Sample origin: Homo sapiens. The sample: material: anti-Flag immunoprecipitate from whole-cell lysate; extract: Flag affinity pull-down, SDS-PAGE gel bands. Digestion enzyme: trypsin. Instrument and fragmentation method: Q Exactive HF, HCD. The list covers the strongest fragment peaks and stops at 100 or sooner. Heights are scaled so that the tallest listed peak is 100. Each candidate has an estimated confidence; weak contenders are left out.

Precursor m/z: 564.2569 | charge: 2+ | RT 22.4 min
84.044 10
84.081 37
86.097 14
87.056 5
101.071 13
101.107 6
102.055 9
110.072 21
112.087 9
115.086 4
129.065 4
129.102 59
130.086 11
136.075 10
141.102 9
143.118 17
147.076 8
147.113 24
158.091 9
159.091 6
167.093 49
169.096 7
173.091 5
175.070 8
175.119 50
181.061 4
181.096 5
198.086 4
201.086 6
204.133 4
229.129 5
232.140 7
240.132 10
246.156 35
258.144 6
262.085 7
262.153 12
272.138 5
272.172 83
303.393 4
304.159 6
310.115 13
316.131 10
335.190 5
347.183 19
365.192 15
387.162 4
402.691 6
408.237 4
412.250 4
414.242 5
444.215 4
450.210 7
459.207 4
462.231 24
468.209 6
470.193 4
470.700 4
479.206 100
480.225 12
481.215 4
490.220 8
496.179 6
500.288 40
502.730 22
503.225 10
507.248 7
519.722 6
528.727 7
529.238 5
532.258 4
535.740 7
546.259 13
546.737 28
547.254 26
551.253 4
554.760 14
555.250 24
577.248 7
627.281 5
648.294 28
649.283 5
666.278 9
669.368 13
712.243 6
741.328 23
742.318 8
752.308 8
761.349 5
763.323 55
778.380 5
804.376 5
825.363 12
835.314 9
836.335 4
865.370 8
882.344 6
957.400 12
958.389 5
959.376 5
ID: unassigned
Precursor neutral mass: 1126.499 Da